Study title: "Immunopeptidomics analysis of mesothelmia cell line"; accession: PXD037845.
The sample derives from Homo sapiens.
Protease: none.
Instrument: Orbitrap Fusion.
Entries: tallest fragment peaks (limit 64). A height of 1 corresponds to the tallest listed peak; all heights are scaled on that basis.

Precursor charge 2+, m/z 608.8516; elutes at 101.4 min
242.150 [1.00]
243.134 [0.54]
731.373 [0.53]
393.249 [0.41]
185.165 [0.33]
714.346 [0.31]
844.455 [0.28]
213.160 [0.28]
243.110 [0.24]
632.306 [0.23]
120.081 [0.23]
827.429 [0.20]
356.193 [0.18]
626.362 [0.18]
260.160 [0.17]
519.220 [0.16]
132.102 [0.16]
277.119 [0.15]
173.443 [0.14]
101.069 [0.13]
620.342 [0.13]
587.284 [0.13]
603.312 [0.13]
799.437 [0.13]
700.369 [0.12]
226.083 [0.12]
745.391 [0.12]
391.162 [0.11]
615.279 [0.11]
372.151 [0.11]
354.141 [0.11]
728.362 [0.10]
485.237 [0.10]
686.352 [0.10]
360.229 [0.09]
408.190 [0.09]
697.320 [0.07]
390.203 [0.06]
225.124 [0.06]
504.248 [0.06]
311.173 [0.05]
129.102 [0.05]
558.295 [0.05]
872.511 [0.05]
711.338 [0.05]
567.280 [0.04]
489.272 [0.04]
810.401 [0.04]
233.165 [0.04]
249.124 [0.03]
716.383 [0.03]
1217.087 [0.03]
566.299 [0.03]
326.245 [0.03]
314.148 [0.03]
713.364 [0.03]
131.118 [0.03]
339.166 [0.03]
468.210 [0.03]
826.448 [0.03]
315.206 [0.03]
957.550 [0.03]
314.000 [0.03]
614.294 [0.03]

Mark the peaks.
mz,ion
132.102,y1
260.160,y2
213.160,b2
360.229,b3
489.272,b4
603.312,b5
731.373,b6
844.455,b7
957.550,b8
242.150,y2-H2O
243.134,y2-NH3
713.364,b6-H2O
714.346,b6-NH3
826.448,b7-H2O
827.429,b7-NH3
185.165,a2
354.141,ENQ-H2O internal
356.193,NQL internal
372.151,ENQ internal
390.203,LFE internal
391.162,FEN internal
485.237,ENQL internal
504.248,LFEN internal
519.220,FENQ internal
120.081,imm. F

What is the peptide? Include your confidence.
VLFENQLLQI - confident

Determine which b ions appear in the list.
b2, b3, b4, b5, b6, b7 and b8.

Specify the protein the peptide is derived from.
AP-2 complex subunit alpha-1 (AP2A1, O95782), residues 754 to 763; it is shared, with other genes numbering 1.